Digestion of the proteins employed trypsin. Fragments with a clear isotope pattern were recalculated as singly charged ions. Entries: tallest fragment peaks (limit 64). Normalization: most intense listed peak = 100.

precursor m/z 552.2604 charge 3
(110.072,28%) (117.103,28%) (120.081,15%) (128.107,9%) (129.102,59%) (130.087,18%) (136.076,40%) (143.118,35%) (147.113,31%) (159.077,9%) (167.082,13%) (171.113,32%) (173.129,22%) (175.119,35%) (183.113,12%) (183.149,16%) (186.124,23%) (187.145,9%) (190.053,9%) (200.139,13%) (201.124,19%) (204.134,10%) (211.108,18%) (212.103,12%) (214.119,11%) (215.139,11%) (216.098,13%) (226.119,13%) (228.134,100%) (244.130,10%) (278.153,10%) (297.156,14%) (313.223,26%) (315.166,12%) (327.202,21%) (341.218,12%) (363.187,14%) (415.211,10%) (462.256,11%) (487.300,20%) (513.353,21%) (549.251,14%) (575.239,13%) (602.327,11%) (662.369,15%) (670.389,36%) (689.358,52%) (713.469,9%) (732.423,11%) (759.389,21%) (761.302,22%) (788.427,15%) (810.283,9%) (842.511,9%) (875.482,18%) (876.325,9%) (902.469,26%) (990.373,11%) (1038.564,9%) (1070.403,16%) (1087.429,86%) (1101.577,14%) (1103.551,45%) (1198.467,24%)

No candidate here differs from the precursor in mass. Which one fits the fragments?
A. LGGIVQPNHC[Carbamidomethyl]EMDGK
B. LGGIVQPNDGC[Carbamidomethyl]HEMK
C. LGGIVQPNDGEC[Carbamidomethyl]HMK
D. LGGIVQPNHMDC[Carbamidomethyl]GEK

LGGIVQPNDGEC[Carbamidomethyl]HMK, candidate C. The number of matched b and y ions is 8 for A, 9 for B, 11 for C and 7 for D.

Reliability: almost certain, 99%
Fragment annotation: 228.134 b3, 1087.429 y9, 129.102 y1-H2O, 143.118 a2, 171.113 b2, 147.113 y1, 110.072 immonium H, 313.223 a4, 1198.467 y10-NH3, 761.302 y6, 327.202 int. GGIV, 130.087 y1-NH3, 1070.403 y9-NH3, 200.139 a3, 575.239 y4, 341.218 b4, 990.373 y8, 278.153 y2, 415.211 y3, 876.325 y7